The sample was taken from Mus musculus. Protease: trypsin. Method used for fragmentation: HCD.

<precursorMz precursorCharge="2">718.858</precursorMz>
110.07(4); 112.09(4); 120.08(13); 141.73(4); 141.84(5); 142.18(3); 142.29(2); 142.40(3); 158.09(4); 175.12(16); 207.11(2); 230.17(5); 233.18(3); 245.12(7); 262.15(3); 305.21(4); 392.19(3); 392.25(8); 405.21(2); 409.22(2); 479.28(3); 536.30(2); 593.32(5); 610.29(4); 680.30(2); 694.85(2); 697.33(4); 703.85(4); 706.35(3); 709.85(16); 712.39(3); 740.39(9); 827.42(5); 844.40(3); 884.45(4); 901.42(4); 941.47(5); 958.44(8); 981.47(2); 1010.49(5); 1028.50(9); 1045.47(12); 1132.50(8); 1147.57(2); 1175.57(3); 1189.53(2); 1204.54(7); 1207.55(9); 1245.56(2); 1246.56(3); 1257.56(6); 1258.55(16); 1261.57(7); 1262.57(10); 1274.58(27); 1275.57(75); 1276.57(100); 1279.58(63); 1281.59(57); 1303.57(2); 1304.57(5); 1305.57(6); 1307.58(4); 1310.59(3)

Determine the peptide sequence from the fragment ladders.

Precursor m/z = 718.858, charge = 2+, neutral mass = 1435.701 Da.

The y series goes from the C-terminus, and its starting value is water plus a proton (19.018):
y1 175.12: +156.10 = R
y2 262.15: +87.03 = S
y3 409.22: +147.07 = F
y ion 610.29: +201.07 = a gap that could be N + S
y ion 697.33: +87.04 = S
y ion 844.40: +147.07 = F
y ion 901.42: +57.02 = G
y ion 958.44: +57.02 = G
y ion 1045.47: +87.03 = S
From: last y ion; to: whole peptide (MH+); difference: 391.24 = S with the terminal +304.21

b ladder from the N-terminus, baseline proton = 1.007:
b1 392.25: +391.24 = S with the terminal +304.21
b2 479.28: +87.03 = S
b3 536.30: +57.02 = G
b4 593.32: +57.02 = G
b5 740.39: +147.07 = F
b6 827.42: +87.03 = S
b7 884.45: +57.03 = G
b8 941.47: +57.02 = G
b9 1028.50: +87.03 = S
b10 1175.57: +147.07 = F
Remainder from the last b ion to MH+ minus water: 243.13 = a gap that could be R + S

The peptide that matches is [TMTpro]-SSGGFSGGSFSR, with a calculated mass of 1435.702 Da.

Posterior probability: 0.99
Fragment ions: y1 at 175.12; precursor-H2O²⁺ at 709.85; imm(F) at 120.08; y11 at 1045.47; b9 at 1028.50; b5 at 740.39; y10 at 958.44; b1 at 392.25; y2-NH3 at 245.12; b9-H2O at 1010.49; b8 at 941.47; b6 at 827.42; b4 at 593.32; y1-NH3 at 158.09; imm(R-NH3) at 112.09; tag ion at 305.21; y6 at 610.29; b7 at 884.45; y9 at 901.42; y7 at 697.33; b10 at 1175.57; b2 at 479.28; y2 at 262.15; y8 at 844.40; a5 at 712.39; y3-NH3 at 392.19; a10 at 1147.57; b3 at 536.30; y3 at 409.22; y7-NH3 at 680.30